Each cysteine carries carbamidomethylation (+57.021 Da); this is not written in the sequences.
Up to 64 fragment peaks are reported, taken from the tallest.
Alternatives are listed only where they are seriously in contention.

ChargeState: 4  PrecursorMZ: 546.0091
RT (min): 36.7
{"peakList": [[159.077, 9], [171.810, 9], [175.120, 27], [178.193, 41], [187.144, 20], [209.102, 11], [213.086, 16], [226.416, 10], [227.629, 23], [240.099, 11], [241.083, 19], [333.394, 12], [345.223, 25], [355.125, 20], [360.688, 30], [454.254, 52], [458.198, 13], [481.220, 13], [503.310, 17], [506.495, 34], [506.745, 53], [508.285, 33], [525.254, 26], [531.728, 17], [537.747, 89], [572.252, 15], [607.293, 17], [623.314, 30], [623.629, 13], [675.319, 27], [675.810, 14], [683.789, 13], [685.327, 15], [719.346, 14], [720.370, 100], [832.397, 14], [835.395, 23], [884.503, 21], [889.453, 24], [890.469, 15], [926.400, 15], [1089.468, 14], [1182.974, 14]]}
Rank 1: SAHEFLFHYCGQHLHAAR, 0.90
Modifications: only the fixed ones; Elemental formula: C98H137N31O25S; Theoretical neutral mass: 2180.0123 Da; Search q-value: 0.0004; Protein match: Arylsulfatase D (ARSD, P51689); Location: 451-468; Precursor neutral mass: 2180.007 Da; Order not shown by the fragments: S1-A2, H3-F5, H8-Y9, C10-L14, H15-A17
What each peak is:
159.08 → b_2
175.12 → y_1
227.63 → y_4^2
454.25 → y_4
506.50 → y_16^4
506.75 → y_16^4 isotope
525.25 → y_9^2
572.25 → b_5
675.32 → y_11^2
685.33 → b_6
832.40 → b_7

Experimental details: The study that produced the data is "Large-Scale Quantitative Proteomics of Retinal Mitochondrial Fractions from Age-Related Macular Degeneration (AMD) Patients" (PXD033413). Sample: Homo sapiens. Conditions of this sample: material: retinal pigment epithelium, organelle-enriched fraction; clinical group: early AMD (Minnesota Grading System stage 2). Protease for the digest: trypsin. Run on Orbitrap Fusion Lumos.